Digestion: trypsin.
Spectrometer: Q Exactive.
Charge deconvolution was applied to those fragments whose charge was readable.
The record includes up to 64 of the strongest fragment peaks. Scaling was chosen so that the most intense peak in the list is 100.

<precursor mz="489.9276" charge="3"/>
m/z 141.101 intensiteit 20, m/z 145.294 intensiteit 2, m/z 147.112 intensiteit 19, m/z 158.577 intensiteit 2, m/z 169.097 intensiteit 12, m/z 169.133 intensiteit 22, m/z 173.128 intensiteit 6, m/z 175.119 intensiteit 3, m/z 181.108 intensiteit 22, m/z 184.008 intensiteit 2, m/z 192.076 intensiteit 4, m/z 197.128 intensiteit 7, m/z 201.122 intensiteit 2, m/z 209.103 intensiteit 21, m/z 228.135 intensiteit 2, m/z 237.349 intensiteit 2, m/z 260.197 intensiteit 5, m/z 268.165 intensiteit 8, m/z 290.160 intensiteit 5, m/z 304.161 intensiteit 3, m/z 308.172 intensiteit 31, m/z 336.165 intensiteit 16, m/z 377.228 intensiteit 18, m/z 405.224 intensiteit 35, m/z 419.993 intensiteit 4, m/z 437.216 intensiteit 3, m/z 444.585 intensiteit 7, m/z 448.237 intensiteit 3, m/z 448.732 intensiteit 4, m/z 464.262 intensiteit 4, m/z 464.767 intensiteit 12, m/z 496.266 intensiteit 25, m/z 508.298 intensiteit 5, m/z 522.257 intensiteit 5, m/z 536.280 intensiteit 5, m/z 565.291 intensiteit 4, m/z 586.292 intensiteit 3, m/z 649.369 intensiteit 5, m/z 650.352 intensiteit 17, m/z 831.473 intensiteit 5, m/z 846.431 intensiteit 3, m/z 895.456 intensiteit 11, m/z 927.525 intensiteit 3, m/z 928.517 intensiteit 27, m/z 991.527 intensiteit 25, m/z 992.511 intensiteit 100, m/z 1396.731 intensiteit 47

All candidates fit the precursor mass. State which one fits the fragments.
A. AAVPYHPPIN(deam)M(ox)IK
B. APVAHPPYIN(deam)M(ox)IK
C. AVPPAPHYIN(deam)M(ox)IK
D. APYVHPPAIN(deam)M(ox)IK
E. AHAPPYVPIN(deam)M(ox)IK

B
Matched b and y ion counts: 5 for A, 11 for B, 5 for C, 6 for D and 6 for E.

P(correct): 98%
Peaks accounted for: [(141.101, "a2"), (147.112, "y1"), (169.097, "b2"), (169.133, "internal PV-CO"), (181.108, "internal AH-CO"), (197.128, "internal PV"), (209.103, "internal AH"), (260.197, "y2"), (268.165, "b3"), (308.172, "internal VAH"), (405.224, "internal PVAH"), (448.237, "y7++"), (522.257, "y4"), (565.291, "y9++"), (650.352, "y11++"), (895.456, "y7"), (928.517, "b9-H2O"), (992.511, "y8"), (1396.731, "y12")]